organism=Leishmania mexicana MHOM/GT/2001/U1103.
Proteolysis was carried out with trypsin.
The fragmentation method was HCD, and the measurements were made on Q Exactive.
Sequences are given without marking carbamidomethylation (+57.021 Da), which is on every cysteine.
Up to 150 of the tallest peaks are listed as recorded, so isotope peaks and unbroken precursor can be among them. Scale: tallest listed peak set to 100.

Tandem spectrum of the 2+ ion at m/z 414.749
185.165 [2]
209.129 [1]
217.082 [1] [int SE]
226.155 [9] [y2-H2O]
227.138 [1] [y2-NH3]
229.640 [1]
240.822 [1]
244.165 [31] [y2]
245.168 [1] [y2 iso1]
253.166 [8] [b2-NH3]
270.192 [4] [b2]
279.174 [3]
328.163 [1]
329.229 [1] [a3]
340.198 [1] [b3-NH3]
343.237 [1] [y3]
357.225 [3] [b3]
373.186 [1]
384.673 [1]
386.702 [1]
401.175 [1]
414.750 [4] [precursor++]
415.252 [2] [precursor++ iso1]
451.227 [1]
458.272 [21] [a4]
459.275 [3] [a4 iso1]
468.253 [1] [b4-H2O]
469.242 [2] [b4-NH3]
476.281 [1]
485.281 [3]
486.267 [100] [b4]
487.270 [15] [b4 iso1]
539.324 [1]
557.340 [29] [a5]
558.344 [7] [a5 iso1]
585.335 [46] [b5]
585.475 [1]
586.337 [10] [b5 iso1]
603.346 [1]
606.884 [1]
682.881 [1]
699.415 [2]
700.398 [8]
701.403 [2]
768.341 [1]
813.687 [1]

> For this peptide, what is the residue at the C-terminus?
Residue: lysine (K).

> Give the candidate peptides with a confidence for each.
LRSEVPK
Assignment confidence: almost certain, 99%

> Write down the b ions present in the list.
b2, b3, b4 and b5.

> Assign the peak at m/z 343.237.
Identity of m/z 343.237: y3 - the last 3 residues (VPK), charge 1+.

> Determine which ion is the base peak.
Ion: b4. m/z: 486.267. Corresponds to the first 4 residues (LRSE), charge 1+.

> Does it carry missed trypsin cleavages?
1 skipped, after R2.